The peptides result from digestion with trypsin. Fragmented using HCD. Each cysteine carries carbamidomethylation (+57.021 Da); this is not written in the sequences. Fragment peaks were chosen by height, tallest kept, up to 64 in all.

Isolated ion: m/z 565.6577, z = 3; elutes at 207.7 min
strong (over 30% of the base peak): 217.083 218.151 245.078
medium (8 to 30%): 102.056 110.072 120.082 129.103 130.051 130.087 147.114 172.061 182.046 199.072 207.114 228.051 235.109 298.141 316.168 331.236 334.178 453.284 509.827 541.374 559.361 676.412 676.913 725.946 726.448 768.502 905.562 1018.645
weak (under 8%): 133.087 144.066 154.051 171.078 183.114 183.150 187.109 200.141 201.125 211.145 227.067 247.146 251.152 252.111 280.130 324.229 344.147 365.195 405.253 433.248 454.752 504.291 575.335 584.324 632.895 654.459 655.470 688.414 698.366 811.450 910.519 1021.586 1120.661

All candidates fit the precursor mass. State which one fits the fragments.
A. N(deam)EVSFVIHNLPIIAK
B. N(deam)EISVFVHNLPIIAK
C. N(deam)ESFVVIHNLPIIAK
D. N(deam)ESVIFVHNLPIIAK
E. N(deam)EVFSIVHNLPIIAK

Answer: A, N(deam)EVSFVIHNLPIIAK.

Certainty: very high
Assignments: 147.114 [y1] | 218.151 [y2] | 331.236 [y3] | 541.374 [y5] | 654.459 [y6] | 768.502 [y7] | 905.562 [y8] | 453.284 [y8(2+)] | 1018.645 [y9] | 509.827 [y9(2+)] | 559.361 [y10(2+)] | 632.895 [y11(2+)] | 676.412 [y12(2+)] | 725.946 [y13(2+)] | 245.078 [b2] | 344.147 [b3] | 129.103 [y1-H2O] | 130.087 [y1-NH3] | 200.141 [y2-H2O] | 201.125 [y2-NH3] | 227.067 [b2-H2O] | 228.051 [b2-NH3] | 217.083 [a2] | 183.150 [internal LP-CO] | 187.109 [internal VS] | 207.114 [internal SF-CO] | 211.145 [internal LP] | 235.109 [internal SF] | 247.146 [internal FV] | 251.152 [internal IH] | 252.111 [internal HN] | 316.168 [internal VSF-H2O] | 324.229 [internal LPI] | 334.178 [internal VSF] | 365.195 [internal IHN] | 433.248 [internal VSFV] | 102.056 [imm(E)] | 110.072 [imm(H)] | 120.082 [imm(F)] | 676.913 [y12(2+) 13C] | 726.448 [y13(2+) 13C]